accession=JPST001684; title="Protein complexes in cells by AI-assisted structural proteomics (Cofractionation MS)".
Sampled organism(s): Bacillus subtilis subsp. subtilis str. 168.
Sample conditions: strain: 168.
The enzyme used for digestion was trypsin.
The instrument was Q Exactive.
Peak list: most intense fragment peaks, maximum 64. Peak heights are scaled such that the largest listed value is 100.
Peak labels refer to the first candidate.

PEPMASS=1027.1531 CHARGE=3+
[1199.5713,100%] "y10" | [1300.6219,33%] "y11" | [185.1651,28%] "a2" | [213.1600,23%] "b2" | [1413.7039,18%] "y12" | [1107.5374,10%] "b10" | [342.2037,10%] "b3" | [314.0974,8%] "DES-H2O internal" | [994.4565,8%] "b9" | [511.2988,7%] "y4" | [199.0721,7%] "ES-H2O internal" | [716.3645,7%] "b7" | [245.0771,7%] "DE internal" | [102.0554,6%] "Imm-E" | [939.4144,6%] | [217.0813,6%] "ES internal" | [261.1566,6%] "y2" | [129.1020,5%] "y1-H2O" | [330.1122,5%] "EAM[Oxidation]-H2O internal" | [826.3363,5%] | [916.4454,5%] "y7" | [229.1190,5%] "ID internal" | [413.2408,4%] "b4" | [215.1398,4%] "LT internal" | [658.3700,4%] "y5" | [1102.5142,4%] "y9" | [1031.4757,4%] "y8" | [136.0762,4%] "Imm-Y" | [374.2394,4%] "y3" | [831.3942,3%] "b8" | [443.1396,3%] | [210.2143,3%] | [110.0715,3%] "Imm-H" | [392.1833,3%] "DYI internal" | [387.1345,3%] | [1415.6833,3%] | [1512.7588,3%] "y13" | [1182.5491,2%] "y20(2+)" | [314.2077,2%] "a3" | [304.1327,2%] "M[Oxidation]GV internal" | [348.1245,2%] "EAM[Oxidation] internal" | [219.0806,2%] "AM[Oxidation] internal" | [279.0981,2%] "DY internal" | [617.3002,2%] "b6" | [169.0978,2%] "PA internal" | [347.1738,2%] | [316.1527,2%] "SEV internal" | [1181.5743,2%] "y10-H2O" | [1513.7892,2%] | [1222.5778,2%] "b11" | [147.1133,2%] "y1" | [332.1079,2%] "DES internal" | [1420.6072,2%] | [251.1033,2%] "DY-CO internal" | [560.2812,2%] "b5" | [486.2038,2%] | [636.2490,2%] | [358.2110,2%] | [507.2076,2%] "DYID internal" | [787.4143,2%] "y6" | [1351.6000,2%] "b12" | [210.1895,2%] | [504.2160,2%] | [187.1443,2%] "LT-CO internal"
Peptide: VLEAM[Oxidation]GVDYIDESEVLTPADEEFHLNK [secure]
Chemical formula: C135H207N31O49S
Calculated monoisotopic mass: 3078.4380 Da
Precursor error: -0.2 ppm
Matched intensity: 91%
Cleavages seen: 24 of 26
Taxon: Bacillus subtilis
Observed mass: 3078.437 Da
Order not fixed by the main ion series: V1-L2, S13-E14